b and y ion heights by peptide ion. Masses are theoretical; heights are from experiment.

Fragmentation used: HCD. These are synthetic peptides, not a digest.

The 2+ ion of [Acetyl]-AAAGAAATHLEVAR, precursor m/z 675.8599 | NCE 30
175.119 ... 170 y1, 185.092 ... 699 b2, 246.156 ... 70 y2, 256.129 ... 509 b3, 313.151 ... 999 b4, 345.224 ... 140 y3, 384.188 ... 759 b5, 413.233 ... 60 y7^2, 448.751 ... 80 y8^2, 455.225 ... 340 b6
474.267 ... 170 y4, 484.270 ... 300 y9^2, 519.788 ... 150 y10^2, 526.262 ... 90 b7, 548.299 ... 430 y11^2, 583.817 ... 500 y12^2, 587.351 ... 220 y5, 619.336 ... 380 y13^2, 627.310 ... 50 b8, 724.410 ... 400 y6
764.369 ... 70 b9, 825.458 ... 549 y7, 877.453 ... 50 b10, 896.495 ... 689 y8, 967.532 ... 709 y9, 1006.495 ... 60 b11, 1038.569 ... 290 y10, 1095.591 ... 769 y11, 1105.564 ... 40 b12, 1166.628 ... 130 y12
1176.601 ... 50 b13

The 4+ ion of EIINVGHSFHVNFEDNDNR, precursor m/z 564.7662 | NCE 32
175.119 ... 150 y1, 243.134 ... 350 b2, 289.162 ... 999 y2, 404.189 ... 240 y3, 518.232 ... 450 y4, 563.245 ... 160 y14^3, 633.259 ... 669 y5, 634.282 ... 280 y16^3, 671.977 ... 220 y17^3, 747.324 ... 110 y12^2
762.301 ... 280 y6, 815.853 ... 160 y13^2, 844.364 ... 390 y14^2, 893.898 ... 150 y15^2, 909.370 ... 240 y7, 950.920 ... 50 y16^2, 1023.413 ... 400 y8, 1122.481 ... 140 y9

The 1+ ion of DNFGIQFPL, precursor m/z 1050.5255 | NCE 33
229.155 ... 999 y2, 230.077 ... 470 b2, 376.223 ... 220 y3, 377.146 ... 320 b3, 434.167 ... 939 b4, 504.282 ... 20 y4, 547.251 ... 320 b5, 675.310 ... 90 b6, 822.378 ... 140 b7